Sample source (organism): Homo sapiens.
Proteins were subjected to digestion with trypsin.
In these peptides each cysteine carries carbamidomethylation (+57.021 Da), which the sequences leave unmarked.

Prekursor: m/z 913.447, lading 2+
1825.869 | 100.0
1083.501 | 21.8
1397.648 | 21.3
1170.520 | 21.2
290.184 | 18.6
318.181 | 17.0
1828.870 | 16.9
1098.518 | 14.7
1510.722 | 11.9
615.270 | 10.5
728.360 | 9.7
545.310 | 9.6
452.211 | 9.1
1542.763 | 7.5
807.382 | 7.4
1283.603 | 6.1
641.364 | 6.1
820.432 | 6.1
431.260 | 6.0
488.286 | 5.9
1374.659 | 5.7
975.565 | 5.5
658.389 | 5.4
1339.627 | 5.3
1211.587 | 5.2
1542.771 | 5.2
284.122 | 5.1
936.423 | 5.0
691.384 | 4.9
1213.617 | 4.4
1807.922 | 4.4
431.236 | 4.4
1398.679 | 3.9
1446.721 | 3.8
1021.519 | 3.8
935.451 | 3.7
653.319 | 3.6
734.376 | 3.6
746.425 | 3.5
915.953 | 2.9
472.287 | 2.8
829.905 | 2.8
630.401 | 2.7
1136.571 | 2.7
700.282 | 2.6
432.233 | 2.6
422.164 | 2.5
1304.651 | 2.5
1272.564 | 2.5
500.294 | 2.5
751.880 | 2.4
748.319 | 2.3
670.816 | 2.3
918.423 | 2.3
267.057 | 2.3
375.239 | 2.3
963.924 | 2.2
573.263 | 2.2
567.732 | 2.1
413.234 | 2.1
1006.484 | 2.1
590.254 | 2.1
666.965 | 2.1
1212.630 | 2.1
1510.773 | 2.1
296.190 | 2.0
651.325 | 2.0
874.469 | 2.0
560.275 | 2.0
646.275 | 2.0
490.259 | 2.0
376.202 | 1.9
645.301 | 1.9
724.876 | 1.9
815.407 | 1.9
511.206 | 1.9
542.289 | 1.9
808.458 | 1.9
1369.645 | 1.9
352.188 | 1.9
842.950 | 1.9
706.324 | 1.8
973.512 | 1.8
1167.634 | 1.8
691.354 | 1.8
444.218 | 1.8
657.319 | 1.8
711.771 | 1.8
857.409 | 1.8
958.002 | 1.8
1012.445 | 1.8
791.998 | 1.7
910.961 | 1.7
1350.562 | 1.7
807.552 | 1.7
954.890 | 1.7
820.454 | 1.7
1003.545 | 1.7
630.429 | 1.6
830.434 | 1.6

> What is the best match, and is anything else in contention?
APDPAYIYDEFLQQR
Posterior probability: 0.90
Alternatives: none found

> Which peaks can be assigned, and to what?
284.122	b_3
431.236	y_3
452.211	b_5
615.270	b_6
691.384	y_5
728.360	b_7
820.432	y_6
918.423	y_7-NH3
935.451	y_7
1098.518	y_8
1211.587	y_9
1374.659	y_10
1542.763	y_12
1825.869	parent